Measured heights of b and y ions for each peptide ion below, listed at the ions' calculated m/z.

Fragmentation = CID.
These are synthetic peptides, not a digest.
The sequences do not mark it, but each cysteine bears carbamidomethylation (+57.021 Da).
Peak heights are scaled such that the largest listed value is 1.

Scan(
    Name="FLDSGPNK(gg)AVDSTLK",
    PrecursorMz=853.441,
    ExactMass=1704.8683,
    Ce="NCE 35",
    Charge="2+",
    mz=np.array([260.197, 261.160, 361.245, 376.187, 448.277, 463.219, 488.277, 520.240, 545.299, 563.304, 572.293, 593.825, 617.293, 622.336, 629.807, 662.372, 665.852, 723.365, 731.336, 733.409, 779.907, 780.389, 973.474, 975.547, 1044.511, 1089.590, 1143.579, 1186.643, 1243.664, 1258.606, 1330.696, 1345.638, 1445.723, 1446.686, 1559.770]),
    intensity=np.array([0.03, 0.05, 0.06, 0.08, 0.42, 0.06, 0.02, 0.05, 0.04, 0.51, 0.01, 0.35, 0.01, 0.33, 0.02, 0.28, 1.00, 0.95, 0.04, 0.63, 0.09, 0.03, 0.23, 0.18, 0.12, 0.04, 0.27, 0.46, 0.40, 0.31, 0.15, 0.04, 0.16, 0.10, 0.07]),
    annotation=["y2", "b2", "y3", "b3", "y4", "b4", "y8++", "b5", "y9++", "y5", "b10++", "y10++", "b6", "y11++", "b11++", "y6", "y12++", "y13++", "b7", "y7", "y14++", "b14++", "b8", "y8", "b9", "y9", "b10", "y10", "y11", "b11", "y12", "b12", "y13", "b13", "b14"]
)

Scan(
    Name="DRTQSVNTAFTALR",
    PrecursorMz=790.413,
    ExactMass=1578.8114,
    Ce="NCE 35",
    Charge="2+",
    mz=np.array([272.135, 460.288, 588.274, 607.356, 678.393, 687.342, 732.900, 779.441, 801.385, 893.484, 902.433, 973.470, 992.552, 1079.584, 1120.538, 1207.643, 1221.586, 1292.623, 1308.691, 1405.707]),
    intensity=np.array([0.01, 0.02, 0.01, 0.03, 0.03, 0.02, 1.00, 0.03, 0.01, 0.09, 0.01, 0.04, 0.05, 0.07, 0.03, 0.03, 0.02, 0.03, 0.06, 0.05]),
    annotation=["b2", "y4", "b5", "y5", "y6", "b6", "y13++", "y7", "b7", "y8", "b8", "b9", "y9", "y10", "b10", "y11", "b11", "b12", "y12", "b13"]
)

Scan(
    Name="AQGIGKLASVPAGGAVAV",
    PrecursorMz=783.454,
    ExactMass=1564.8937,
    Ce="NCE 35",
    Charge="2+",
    mz=np.array([370.208, 555.325, 604.343, 639.862, 641.362, 668.409, 683.906, 689.396, 724.915, 739.446, 740.430, 826.478, 827.462, 898.499, 925.547, 1011.583, 1093.636, 1150.658, 1196.700, 1278.716, 1366.805]),
    intensity=np.array([0.02, 0.02, 0.01, 0.11, 0.91, 0.05, 0.04, 0.10, 0.09, 0.13, 0.12, 0.09, 0.09, 0.03, 1.00, 0.02, 0.04, 0.02, 0.04, 0.03, 0.01]),
    annotation=["b4", "b6", "b14++", "b15++", "y8", "b7", "y16++", "b16++", "b17++", "b8", "y9", "b9", "y10", "y11", "b10", "y12", "b12", "b13", "y14", "b15", "y16"]
)

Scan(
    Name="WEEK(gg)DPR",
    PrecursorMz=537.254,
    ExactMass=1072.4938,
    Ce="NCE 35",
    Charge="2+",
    mz=np.array([175.119, 272.172, 316.129, 445.172, 629.337, 687.310, 758.379, 802.337]),
    intensity=np.array([0.06, 1.00, 0.02, 0.01, 0.02, 0.01, 0.06, 0.96]),
    annotation=["y1", "y2", "b2", "b3", "y4", "b4", "y5", "b5"]
)

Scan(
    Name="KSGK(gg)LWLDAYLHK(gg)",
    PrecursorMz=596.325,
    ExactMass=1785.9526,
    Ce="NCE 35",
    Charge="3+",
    mz=np.array([199.611, 216.134, 256.153, 258.150, 261.156, 273.156, 314.692, 337.685, 373.203, 398.215, 407.732, 430.717, 464.274, 487.259, 511.299, 515.294, 521.788, 557.306, 580.298, 628.378, 636.840, 638.838, 674.362, 695.380, 745.399, 763.909, 786.420, 814.457, 829.936, 860.426, 927.541, 973.510, 1042.568, 1113.605, 1159.589]),
    intensity=np.array([0.03, 0.03, 0.02, 0.02, 0.15, 0.02, 0.02, 0.04, 0.11, 0.25, 0.24, 0.21, 0.49, 0.31, 0.35, 0.16, 0.29, 0.39, 0.21, 0.32, 0.05, 0.15, 0.65, 0.15, 0.46, 0.20, 0.07, 0.37, 0.29, 1.00, 0.16, 0.24, 0.05, 0.02, 0.03]),
    annotation=["y2++", "b2", "y3++", "b4++", "y1", "b3", "b5++", "y4++", "y5++", "y2", "b6++", "y6++", "b7++", "y7++", "y3", "b4", "b8++", "b9++", "y8++", "b5", "y9++", "b10++", "y4", "b11++", "y5", "b12++", "y11++", "b6", "y12++", "y6", "b7", "y7", "b8", "b9", "y8"]
)

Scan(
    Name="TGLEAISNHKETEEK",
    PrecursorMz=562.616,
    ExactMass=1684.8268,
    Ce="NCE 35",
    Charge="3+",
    mz=np.array([272.160, 276.155, 401.203, 450.725, 472.240, 506.246, 507.746, 526.280, 551.262, 585.324, 607.804, 635.288, 643.323, 705.847, 707.844, 764.386, 770.368, 792.897]),
    intensity=np.array([0.09, 0.09, 0.07, 0.02, 0.05, 0.02, 0.05, 0.01, 0.21, 0.03, 0.29, 0.05, 0.64, 0.26, 1.00, 0.46, 0.04, 0.24]),
    annotation=["b3", "y2", "b4", "y7++", "b5", "y4", "y8++", "b10++", "y9++", "b6", "y10++", "y5", "y11++", "b13++", "y12++", "y13++", "b14++", "y14++"]
)